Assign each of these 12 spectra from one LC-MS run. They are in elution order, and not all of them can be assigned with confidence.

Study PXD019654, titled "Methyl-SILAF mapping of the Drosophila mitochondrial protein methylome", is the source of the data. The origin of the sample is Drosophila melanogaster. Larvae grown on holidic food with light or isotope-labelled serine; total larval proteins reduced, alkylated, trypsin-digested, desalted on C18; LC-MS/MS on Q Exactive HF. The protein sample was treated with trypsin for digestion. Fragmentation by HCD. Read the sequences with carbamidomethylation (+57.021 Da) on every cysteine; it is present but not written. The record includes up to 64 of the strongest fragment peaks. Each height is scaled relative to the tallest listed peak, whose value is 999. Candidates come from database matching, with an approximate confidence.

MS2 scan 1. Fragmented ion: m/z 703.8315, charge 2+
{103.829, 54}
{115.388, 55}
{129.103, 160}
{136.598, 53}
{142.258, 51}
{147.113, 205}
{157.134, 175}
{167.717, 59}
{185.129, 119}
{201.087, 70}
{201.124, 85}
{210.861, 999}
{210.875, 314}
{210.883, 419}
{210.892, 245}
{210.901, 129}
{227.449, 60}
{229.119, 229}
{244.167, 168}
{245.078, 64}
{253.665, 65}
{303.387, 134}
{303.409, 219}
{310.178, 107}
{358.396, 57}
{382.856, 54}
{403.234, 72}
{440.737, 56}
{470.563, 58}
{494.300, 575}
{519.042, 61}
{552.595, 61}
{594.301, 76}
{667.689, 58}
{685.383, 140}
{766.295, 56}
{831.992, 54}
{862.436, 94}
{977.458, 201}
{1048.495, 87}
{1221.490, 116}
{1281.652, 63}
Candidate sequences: {"LDEADSEDKANAK at M+1": "almost certain"}
Elemental formula: C56H92N16O26
Cleavages seen: 6 of 12
Protein's organism: Drosophila melanogaster
Order taken from the database: L1-D2, S6-K9, A10-A12
Annotated peaks: {"y1": 147.113, "y4": 403.234, "y8": 862.436, "y9": 977.458, "y10": 1048.495, "b2": 229.119, "y1-H2O": 129.103, "a2": 201.124}

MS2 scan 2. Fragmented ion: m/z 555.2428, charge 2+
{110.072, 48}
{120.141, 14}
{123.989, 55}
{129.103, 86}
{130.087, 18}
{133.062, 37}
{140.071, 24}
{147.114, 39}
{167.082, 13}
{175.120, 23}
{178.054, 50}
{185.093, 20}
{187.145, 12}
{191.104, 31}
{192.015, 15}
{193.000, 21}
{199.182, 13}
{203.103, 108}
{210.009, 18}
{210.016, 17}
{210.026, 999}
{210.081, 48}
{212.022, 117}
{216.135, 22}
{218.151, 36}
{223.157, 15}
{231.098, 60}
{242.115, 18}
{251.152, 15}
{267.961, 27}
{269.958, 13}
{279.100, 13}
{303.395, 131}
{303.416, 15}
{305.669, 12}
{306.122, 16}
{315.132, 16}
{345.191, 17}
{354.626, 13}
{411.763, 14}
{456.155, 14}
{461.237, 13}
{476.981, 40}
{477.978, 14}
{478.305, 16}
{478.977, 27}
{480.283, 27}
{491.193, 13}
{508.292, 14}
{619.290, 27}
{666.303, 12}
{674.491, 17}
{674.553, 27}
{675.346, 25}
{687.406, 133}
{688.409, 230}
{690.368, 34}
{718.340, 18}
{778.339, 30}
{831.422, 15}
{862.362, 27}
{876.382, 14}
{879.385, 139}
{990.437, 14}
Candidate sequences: {"TETMRPCTN": "more likely than not"}
Annotated peaks: {"y1": 133.062, "y4": 491.193, "y6": 778.339, "y7": 879.385, "b2": 231.098, "b5": 619.290, "b7": 876.382, "y7-NH3": 862.362, "a2": 203.103}

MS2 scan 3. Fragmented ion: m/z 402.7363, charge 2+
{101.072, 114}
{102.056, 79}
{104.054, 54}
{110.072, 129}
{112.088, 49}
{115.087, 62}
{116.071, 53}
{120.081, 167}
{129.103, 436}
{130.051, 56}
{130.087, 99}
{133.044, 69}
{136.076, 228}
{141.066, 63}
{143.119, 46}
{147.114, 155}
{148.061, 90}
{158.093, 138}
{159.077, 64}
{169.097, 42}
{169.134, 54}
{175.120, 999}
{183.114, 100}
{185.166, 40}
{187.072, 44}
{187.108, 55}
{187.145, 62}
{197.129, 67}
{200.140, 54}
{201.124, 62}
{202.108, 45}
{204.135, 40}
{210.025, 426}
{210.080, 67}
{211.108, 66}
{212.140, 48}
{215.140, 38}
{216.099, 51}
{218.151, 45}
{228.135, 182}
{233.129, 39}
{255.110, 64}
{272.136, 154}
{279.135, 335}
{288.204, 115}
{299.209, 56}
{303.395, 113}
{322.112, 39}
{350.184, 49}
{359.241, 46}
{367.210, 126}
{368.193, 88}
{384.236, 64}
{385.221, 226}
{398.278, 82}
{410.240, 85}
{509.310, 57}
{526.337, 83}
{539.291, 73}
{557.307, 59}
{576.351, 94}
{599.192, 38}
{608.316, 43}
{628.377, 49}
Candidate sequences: none found

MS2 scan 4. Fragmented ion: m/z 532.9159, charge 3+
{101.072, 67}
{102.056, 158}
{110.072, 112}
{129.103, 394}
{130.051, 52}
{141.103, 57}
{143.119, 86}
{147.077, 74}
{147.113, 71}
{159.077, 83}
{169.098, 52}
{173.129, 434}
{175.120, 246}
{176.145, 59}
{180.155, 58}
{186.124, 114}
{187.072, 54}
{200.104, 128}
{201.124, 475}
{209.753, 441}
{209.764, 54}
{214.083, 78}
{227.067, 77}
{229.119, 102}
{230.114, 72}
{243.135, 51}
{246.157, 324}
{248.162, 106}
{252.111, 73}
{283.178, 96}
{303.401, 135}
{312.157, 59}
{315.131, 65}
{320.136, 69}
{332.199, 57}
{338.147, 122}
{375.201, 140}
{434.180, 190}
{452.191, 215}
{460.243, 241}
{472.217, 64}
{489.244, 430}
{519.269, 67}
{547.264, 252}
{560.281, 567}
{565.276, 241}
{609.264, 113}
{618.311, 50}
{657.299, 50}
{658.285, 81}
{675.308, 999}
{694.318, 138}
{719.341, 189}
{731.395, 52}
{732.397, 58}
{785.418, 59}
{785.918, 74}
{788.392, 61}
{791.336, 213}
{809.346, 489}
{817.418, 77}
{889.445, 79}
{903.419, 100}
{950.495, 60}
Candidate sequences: {"EAHNIEDIDANEAR": "almost certain"}
Elemental formula: C64H101N21O27
Precursor error: +5.2 ppm
Cleavages seen: 11 of 13
Protein's organism: Drosophila melanogaster
Order taken from the database: E1-H3
Annotated peaks: {"y1": 175.120, "y2": 246.157, "y3": 375.201, "y4": 489.244, "y5": 560.281, "y6": 675.308, "y7": 788.392, "y8": 903.419, "b3": 338.147, "b4": 452.191, "b5": 565.276, "b6": 694.318, "b7": 809.346, "y4-NH3": 472.217, "y6-H2O": 657.299, "y6-NH3": 658.285, "b3-H2O": 320.136, "b4-H2O": 434.180, "b5-H2O": 547.264, "b7-H2O": 791.336, "a1": 102.056, "int DA-CO": 159.077, "int DA": 187.072, "int DI-CO": 201.124, "int DI": 229.119, "int IE": 243.135, "int HN": 252.111, "int ANE": 315.131, "imm(H)": 110.072}

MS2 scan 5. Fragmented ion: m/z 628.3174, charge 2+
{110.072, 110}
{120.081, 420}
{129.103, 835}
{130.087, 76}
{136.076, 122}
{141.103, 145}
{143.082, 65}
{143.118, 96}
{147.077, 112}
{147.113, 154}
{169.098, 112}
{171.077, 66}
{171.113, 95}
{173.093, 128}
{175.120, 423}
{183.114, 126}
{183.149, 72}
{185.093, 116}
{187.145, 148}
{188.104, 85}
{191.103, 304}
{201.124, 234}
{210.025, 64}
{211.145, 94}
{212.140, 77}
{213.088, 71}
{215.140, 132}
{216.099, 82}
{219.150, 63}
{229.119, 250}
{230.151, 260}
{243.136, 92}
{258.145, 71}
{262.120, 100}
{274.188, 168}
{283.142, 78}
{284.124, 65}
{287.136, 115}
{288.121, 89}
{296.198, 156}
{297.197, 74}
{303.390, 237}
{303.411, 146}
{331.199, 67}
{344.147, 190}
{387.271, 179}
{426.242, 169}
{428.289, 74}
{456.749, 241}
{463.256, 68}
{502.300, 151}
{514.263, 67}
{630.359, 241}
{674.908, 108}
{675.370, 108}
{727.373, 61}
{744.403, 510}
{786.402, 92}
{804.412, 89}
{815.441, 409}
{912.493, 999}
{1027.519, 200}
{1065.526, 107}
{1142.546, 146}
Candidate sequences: {"LDDPANQDIVR": "almost certain"}
Elemental formula: C52H86N16O20
Precursor error: -0.1 ppm
Cleavages seen: 10 of 10
Protein's organism: Drosophila melanogaster
Order taken from the database: none
Annotated peaks: {"y1": 175.120, "y2": 274.188, "y3": 387.271, "y4": 502.300, "y5": 630.359, "y6": 744.403, "y7": 815.441, "y8": 912.493, "y8++": 456.749, "y9": 1027.519, "y9++": 514.263, "y10": 1142.546, "b2": 229.119, "b3": 344.147, "y6-NH3": 727.373, "a2": 201.124, "int PA-CO": 141.103, "int PA": 169.098, "int DP-CO": 185.093, "int DP": 213.088, "int PAN": 283.142, "int DPA": 284.124}

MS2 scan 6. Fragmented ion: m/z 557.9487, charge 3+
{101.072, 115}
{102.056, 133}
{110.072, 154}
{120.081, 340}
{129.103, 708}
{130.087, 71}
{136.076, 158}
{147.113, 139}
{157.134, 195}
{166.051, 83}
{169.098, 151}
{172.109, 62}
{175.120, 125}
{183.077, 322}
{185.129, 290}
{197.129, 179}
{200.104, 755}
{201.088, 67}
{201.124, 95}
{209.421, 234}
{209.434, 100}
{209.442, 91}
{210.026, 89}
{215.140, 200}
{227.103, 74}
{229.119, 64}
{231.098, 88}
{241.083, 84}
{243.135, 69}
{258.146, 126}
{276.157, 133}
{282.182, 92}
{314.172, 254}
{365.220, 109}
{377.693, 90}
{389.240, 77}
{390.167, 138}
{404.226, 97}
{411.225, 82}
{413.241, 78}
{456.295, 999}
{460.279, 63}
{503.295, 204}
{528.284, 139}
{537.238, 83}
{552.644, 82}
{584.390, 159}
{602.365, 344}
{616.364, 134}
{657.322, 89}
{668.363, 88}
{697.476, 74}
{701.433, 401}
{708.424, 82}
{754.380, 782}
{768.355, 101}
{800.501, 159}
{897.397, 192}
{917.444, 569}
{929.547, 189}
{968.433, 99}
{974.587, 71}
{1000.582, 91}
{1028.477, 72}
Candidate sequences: {"ELFMHQEAQPAIEK at M+1": "highly likely"}
Elemental formula: C74H115N19O23S
Cleavages seen: 5 of 13
Protein's organism: Drosophila melanogaster
Order taken from the database: E1-L2, F3-P10
Annotated peaks: {"y1": 147.113, "y2": 276.157, "y3": 389.240, "y4": 460.279, "b2": 243.135, "y1-H2O": 129.103, "y1-NH3": 130.087, "y2-H2O": 258.146, "y6-NH3": 668.363, "b6-H2O": 768.355, "b7-H2O": 897.397, "b8-H2O": 968.433, "a1": 102.056, "a2": 215.140, "imm(Q)": 101.072, "imm(H)": 110.072, "imm(F)": 120.081}

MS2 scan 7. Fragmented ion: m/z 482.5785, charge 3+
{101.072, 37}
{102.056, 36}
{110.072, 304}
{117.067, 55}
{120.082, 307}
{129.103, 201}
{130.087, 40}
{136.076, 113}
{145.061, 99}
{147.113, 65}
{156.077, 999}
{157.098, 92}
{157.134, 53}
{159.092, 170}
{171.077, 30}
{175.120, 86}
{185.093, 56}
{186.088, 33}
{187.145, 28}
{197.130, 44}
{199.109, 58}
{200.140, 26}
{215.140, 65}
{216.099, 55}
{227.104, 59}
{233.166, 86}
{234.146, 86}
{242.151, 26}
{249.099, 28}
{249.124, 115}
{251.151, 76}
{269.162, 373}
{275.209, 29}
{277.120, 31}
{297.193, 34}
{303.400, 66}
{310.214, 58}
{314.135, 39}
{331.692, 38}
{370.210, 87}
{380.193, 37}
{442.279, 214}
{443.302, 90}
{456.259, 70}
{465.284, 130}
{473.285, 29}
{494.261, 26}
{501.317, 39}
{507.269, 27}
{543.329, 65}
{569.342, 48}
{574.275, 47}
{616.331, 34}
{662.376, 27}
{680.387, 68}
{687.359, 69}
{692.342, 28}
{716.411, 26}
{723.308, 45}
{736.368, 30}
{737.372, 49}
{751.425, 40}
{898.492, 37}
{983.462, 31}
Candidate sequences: {"SPEAYFAHTPGLR": "almost certain"}
Elemental formula: C66H96N18O19
Precursor error: +2.6 ppm
Cleavages seen: 8 of 12
Order taken from the database: S1-P2, A4-Y5, P10-L12
Annotated peaks: {"y1": 175.120, "y4": 442.279, "y5": 543.329, "y6": 680.387, "y7": 751.425, "y8": 898.492, "b2": 185.093, "b3": 314.135, "y6-H2O": 662.376, "y6-H2O++": 331.692, "a2": 157.098, "imm(E)": 102.056, "imm(H)": 110.072, "imm(F)": 120.082, "imm(Y)": 136.076}

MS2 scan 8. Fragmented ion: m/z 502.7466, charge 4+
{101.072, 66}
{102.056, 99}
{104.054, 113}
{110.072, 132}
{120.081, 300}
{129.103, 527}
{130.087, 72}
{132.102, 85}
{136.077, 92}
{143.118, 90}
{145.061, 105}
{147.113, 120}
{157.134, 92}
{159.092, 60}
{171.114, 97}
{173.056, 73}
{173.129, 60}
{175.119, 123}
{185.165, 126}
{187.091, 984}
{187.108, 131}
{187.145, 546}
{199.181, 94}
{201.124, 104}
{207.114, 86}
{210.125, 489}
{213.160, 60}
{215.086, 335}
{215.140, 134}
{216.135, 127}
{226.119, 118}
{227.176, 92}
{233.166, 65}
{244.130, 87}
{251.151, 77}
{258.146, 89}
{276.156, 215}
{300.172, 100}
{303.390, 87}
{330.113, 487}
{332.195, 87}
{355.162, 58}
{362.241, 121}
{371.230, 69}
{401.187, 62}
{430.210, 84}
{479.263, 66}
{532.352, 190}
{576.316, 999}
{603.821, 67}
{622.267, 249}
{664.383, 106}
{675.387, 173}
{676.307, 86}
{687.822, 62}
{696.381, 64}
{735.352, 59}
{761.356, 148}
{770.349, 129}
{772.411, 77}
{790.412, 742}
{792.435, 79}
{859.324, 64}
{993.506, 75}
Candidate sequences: {"N[Deamidated]GVTLFDEHSNEMGISKK at M+1": "highly likely"}
Elemental formula: C85H135N23O31S
Cleavages seen: 9 of 17
Protein's organism: Drosophila melanogaster
Order taken from the database: N1-G2, V3-L5, D7-H9, S10-N11, G14-I15, S16-K17
Annotated peaks: {"y1": 147.113, "y3": 362.241, "y5": 532.352, "y6++": 332.195, "y7": 792.435, "y9": 993.506, "y12++": 687.822, "y13++": 761.356, "b2": 173.056, "y1-H2O": 129.103, "y1-NH3": 130.087, "b4-H2O": 355.162, "a2": 145.061, "a3": 244.130, "imm(E)": 102.056, "imm(M)": 104.054, "imm(H)": 110.072, "imm(F)": 120.081}

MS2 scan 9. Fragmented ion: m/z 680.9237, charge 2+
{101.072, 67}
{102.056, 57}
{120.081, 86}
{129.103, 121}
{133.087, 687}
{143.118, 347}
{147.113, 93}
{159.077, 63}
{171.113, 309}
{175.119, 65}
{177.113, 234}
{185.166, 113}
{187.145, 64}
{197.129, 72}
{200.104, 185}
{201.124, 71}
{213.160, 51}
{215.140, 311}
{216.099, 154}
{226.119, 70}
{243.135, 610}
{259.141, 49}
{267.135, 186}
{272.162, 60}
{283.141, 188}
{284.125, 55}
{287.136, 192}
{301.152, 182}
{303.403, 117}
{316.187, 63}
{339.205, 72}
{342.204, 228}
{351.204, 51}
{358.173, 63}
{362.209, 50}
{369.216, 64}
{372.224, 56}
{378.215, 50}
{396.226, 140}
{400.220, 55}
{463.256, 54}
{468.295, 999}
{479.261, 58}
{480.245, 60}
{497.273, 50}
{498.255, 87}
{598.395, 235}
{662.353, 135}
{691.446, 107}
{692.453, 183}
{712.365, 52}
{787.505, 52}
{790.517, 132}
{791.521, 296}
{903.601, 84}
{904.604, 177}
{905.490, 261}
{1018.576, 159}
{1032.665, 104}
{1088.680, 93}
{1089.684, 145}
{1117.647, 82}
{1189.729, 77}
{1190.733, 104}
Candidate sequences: {"QSAVALLKYVLR": "about even"}
Annotated peaks: {"y1": 175.119, "y6": 791.521, "y7": 904.604, "b2": 216.099, "b3": 287.136, "a1": 101.072, "a3": 259.141}

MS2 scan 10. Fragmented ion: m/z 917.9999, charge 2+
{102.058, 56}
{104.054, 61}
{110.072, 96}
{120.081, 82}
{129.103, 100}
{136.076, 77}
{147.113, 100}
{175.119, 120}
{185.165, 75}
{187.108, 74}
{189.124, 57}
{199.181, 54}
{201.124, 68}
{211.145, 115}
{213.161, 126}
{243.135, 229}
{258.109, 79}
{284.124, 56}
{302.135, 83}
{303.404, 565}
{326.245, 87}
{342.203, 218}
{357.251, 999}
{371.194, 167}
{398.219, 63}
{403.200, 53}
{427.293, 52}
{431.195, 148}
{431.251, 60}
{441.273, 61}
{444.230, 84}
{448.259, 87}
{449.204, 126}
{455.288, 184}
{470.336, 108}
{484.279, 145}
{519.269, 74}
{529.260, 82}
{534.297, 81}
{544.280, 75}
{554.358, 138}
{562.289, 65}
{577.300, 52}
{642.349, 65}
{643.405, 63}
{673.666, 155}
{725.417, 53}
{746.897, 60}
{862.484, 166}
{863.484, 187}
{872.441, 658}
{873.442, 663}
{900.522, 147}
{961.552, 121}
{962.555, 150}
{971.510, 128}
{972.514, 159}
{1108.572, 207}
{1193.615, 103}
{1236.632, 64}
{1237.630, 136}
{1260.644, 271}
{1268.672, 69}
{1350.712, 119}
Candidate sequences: {"ILDAALQHVPQQGWTR at M+2": "almost certain"}
Elemental formula: C82H129N25O23
Cleavages seen: 8 of 15
Protein's organism: Drosophila melanogaster
Order taken from the database: I1-D3, P10-Q12, G13-T15
Annotated peaks: {"y1": 175.119, "y4": 519.269, "y7": 872.441, "y8": 971.510, "y9": 1108.572, "y10": 1236.632, "b3": 342.203, "b5": 484.279, "b7": 725.417, "b8": 862.484, "b9": 961.552, "a2": 199.181, "int DAA": 258.109, "int LDAA": 371.194, "imm(H)": 110.072, "b8 iso1": 863.484, "y7 iso1": 873.442, "b9 iso1": 962.555, "y8 iso1": 972.514, "y10 iso1": 1237.630}

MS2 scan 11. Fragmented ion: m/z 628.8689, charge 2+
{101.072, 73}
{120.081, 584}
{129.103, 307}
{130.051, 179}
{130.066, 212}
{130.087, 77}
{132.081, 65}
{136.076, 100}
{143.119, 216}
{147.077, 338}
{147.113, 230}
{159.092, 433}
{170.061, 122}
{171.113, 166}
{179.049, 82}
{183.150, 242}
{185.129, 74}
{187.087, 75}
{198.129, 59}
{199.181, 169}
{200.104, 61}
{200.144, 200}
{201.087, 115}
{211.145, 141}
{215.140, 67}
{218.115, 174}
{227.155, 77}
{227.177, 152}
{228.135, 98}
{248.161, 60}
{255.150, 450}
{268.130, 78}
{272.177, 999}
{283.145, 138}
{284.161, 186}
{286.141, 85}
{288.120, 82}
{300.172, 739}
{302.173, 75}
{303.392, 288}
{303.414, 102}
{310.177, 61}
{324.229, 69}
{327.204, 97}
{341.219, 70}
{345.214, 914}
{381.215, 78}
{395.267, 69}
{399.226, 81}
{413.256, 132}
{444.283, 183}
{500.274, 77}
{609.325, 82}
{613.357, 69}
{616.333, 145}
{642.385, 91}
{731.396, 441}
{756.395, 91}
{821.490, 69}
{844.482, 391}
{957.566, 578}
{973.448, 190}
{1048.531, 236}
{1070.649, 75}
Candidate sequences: {"WLLLTGEVPTK": "almost certain"}
Elemental formula: C60H97N13O16
Precursor error: +4.5 ppm
Cleavages seen: 8 of 10
Order taken from the database: T5-E7
Annotated peaks: {"y1": 147.113, "y2": 248.161, "y3": 345.214, "y4": 444.283, "y7": 731.396, "y8": 844.482, "y9": 957.566, "y10": 1070.649, "b2": 300.172, "b3": 413.256, "y1-H2O": 129.103, "y1-NH3": 130.087, "y3-H2O": 327.204, "a2": 272.177, "int LL-CO": 199.181, "int LT": 215.140, "int LL": 227.177, "int GEV-H2O": 268.130, "int GEV": 286.141, "int TGE": 288.120, "imm(W)": 159.092}

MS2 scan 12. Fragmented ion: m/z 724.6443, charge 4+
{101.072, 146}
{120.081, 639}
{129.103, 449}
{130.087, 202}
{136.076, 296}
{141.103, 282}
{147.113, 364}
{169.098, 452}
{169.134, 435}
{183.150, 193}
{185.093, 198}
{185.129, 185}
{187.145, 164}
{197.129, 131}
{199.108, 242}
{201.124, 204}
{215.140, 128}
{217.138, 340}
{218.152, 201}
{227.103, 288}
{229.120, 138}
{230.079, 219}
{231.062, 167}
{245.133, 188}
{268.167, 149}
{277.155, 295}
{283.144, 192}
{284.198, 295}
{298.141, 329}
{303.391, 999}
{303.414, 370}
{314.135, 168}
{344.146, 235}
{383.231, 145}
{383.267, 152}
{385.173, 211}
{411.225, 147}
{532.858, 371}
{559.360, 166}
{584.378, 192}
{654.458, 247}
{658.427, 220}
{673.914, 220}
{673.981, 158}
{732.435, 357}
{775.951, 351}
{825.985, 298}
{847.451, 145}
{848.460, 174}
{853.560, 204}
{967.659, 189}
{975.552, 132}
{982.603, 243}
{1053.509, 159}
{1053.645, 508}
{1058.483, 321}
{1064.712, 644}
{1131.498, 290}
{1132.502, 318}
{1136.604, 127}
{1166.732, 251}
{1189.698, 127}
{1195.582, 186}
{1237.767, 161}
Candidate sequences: {"LMGGDLDSLDNLVSPEAIAELRPVIQK at M+2": "highly likely"}
Elemental formula: C126H213N33O42S
Cleavages seen: 11 of 26
Order taken from the database: L1-M2, G3-N11, L12-V13, P15-E16, L21-R22, P23-Q26
Annotated peaks: {"y1": 147.113, "y5": 584.378, "y7": 853.560, "y8": 982.603, "y9": 1053.645, "y10": 1166.732, "y11": 1237.767, "y13++": 732.435, "y14++": 775.951, "b2": 245.133, "b11": 1131.498, "y1-H2O": 129.103, "y1-NH3": 130.087, "a2": 217.138, "int GGD": 230.079, "int PEA": 298.141, "int SPE": 314.135, "int DLD": 344.146, "int SPEA": 385.173, "int PEAI": 411.225, "imm(Q)": 101.072, "b11 iso1": 1132.502}